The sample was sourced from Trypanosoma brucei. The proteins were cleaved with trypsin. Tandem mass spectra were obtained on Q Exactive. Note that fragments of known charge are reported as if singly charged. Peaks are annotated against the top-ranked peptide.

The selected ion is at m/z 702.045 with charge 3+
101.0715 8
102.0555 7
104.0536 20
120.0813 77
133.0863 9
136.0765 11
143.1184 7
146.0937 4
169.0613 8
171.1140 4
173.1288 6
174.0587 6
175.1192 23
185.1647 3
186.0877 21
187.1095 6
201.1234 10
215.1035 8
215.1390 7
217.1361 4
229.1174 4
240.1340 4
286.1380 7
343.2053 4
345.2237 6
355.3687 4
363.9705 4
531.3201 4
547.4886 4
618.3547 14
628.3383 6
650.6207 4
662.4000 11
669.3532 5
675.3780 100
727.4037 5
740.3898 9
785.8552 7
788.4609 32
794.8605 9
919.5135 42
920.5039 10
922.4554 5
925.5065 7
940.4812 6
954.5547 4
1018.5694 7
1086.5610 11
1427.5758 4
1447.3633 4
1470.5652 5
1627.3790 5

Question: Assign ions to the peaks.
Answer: {"immonium Q": 101.0715, "a1": 102.0555, "immonium M": 104.0536, "immonium F": 120.0813, "internal VA-28": 143.1184, "internal VA": 171.1140, "y1": 175.1192, "a2": 215.1390, "y3": 345.2237, "y5": 531.3201, "y6": 618.3547, "b6": 669.3532, "y7": 675.3780, "b7": 740.3898, "y8": 788.4609, "y9": 919.5135, "b9-17": 922.4554, "y10": 1018.5694, "b10": 1086.5610}

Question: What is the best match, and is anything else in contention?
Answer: ELAQQVAAQFVMLGSSVGLR
Estimated probability: 0.99